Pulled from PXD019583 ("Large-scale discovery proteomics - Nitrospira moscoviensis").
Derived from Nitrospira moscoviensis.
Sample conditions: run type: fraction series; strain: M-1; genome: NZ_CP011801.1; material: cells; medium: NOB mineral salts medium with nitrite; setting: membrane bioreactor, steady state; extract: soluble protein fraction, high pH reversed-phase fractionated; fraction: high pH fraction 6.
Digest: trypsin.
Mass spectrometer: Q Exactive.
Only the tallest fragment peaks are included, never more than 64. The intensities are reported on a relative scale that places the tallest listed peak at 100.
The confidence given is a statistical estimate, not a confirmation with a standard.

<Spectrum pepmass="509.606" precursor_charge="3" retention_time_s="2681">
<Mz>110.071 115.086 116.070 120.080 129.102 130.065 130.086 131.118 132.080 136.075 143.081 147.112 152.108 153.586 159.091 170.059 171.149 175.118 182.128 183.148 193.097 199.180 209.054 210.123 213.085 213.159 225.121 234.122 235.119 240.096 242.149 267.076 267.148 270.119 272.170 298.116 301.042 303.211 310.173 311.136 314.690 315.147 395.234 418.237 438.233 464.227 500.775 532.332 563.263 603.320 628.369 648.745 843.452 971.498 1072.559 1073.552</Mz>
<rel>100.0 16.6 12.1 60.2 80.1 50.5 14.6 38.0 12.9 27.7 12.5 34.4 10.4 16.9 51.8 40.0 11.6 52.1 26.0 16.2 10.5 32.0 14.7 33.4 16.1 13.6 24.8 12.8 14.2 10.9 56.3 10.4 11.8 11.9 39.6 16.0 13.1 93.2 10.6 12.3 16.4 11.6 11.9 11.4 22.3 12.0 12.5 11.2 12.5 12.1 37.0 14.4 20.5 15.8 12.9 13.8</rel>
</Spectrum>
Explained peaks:
y1 +R	175.118
y2 +K	303.211
y2^2	152.108
y3 +D	418.237
y5 +PL	628.369
y5^2	314.690
y7 +TN	843.452
b2 +LQ	242.149
b2-NH3	225.121
imm W	159.091
Plausible peptides:
#1 LQWQQTNPLDKR (0.99)
Chemical formula: C67H107N21O20 | Theoretical neutral mass: 1525.8001 Da | Explained intensity: 27% | From protein: Putative Regulatory protein Crp (NITMOv2_0106, A0A0K2GKB0) | Position in protein: 133-144